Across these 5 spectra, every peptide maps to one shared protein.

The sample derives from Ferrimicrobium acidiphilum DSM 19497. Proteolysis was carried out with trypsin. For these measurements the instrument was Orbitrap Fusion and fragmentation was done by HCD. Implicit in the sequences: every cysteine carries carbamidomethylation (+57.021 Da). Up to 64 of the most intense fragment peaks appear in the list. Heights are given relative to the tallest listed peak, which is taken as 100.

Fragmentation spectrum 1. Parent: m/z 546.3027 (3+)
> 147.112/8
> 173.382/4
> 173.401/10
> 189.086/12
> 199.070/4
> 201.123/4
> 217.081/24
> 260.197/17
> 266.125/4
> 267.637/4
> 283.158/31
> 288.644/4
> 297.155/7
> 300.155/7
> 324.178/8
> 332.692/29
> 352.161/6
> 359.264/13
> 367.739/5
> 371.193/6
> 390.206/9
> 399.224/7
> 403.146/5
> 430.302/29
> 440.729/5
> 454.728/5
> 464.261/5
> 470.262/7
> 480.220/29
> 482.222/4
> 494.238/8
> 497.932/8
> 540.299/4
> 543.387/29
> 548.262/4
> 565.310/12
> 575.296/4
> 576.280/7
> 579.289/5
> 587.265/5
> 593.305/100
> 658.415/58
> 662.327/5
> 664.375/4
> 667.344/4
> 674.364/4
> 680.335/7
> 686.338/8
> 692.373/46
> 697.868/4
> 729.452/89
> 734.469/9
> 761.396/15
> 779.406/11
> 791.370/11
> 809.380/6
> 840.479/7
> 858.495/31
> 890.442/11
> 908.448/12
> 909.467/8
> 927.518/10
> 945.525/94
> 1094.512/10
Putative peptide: VDHQLVSEADIAVLK
Certainty: almost certain, 99%
Matched peaks:
147.11,y1
189.09,int SE-CO
199.07,int SE-H2O
217.08,int SE
260.20,y2
266.13,int HQ
288.64,b5-NH3++
297.16,b5++
300.16,int ADI
352.16,b3
359.26,y3
371.19,int ADIA
390.21,b7++
399.22,int DIAV
403.15,int SEAD
430.30,y4
454.73,b8++
464.26,y9-H2O++
480.22,b4
494.24,int DHQL
540.30,precursor-H2O+++
543.39,y5
565.31,a5
575.30,b5-H2O
576.28,b5-NH3
593.31,b5
658.42,y6
664.38,a6
674.36,b6-H2O
692.37,b6
729.45,y7
761.40,b7-H2O
779.41,b7
840.48,y8-H2O
858.50,y8
890.44,b8-H2O
908.45,b8
927.52,y9-H2O
945.53,y9
1094.51,b10

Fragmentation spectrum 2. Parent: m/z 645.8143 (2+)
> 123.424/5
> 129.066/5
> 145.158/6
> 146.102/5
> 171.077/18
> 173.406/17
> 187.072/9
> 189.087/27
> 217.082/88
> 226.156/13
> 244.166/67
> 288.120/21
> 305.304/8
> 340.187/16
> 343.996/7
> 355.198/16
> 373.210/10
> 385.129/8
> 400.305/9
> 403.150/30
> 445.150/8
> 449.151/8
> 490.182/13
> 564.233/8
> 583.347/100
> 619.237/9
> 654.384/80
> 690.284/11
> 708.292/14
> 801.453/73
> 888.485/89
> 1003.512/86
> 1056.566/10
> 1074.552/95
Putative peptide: TDADSFAPLEPK
Certainty: almost certain, 99%
Matched peaks:
187.07,int DA
189.09,a2
217.08,b2
226.16,y2-H2O
244.17,y2
288.12,b3
340.19,int PLE
355.20,y3-H2O
373.21,y3
403.15,b4
490.18,b5
583.35,y5
619.24,b6-H2O
654.38,y6
708.29,b7
801.45,y7
888.49,y8
1003.51,y9
1074.55,y10

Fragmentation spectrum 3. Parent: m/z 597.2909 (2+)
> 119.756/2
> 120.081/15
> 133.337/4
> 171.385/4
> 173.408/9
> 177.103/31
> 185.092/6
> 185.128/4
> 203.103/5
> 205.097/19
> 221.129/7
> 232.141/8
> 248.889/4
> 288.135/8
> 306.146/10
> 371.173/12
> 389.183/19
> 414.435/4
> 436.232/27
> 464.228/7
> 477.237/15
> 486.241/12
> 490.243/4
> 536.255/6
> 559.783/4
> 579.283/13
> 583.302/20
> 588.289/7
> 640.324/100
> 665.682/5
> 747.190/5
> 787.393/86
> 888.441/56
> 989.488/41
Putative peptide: GFTTFGFGFGR
Certainty: almost certain, 99%
Matched peaks:
120.08,imm(F)
177.10,a2
185.09,int TT-H2O
203.10,int TT
205.10,b2
232.14,y2
288.14,b3-H2O
306.15,b3
389.18,b4-H2O
436.23,y4
486.24,y9-H2O++
536.26,b5-H2O
583.30,y5
588.29,precursor-H2O++
640.32,y6
787.39,y7
888.44,y8
989.49,y9

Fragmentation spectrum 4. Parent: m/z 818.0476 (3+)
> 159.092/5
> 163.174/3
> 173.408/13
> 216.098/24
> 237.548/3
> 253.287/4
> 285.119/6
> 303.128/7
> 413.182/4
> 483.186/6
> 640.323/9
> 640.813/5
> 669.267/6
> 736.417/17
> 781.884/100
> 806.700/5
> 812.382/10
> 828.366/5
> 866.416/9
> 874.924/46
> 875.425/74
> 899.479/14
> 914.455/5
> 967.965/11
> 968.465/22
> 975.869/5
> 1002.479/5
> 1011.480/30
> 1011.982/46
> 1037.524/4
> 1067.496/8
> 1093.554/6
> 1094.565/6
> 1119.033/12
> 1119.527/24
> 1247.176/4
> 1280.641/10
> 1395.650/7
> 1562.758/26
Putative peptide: TNSQSWWPADWGHYGPFFIR
Certainty: almost certain, 99%
Matched peaks:
159.09,imm(W)
216.10,b2
285.12,b3-H2O
303.13,b3
413.18,b4-H2O
640.32,y10++
736.42,y6
781.88,y13++
812.38,precursor-NH3+++
866.42,y14-NH3++
874.92,y14++
875.43,y14++ M+1
899.48,y7
967.97,y15++
968.47,y15++ M+1
1002.48,y16-H2O++
1011.48,y16++
1011.98,y16++ M+1
1093.55,y9
1094.57,y9 M+1
1119.03,y18++
1119.53,y18++ M+1
1562.76,y13

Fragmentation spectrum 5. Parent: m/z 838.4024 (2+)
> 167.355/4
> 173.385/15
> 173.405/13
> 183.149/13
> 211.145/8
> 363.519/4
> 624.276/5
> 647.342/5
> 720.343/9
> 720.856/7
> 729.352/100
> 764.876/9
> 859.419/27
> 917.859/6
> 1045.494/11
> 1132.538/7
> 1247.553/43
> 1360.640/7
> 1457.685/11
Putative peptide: FAPIN(+0.98)SWPDNASLDK
Certainty: almost certain, 99%
Matched peaks:
183.15,int PI-CO
211.15,int PI
624.28,y11++
647.34,y6
720.34,y13-H2O++
729.35,y13++
764.88,y14++
859.42,y8
1045.49,y9
1132.54,y10
1247.55,y11
1360.64,y12
1457.69,y13

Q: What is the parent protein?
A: Catalase-peroxidase (katG, A0A0D8FQQ1).

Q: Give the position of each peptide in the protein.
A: TNSQSWWPADWGHYGPFFIR (74-93), FAPINSWPDNASLDK (118-132), GFTTFGFGFGR (166-176), VDHQLVSEADIAVLK (438-452), TDADSFAPLEPK (571-582).

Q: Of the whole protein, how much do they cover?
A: They cover 10% of the protein, 73 of its 733 residues.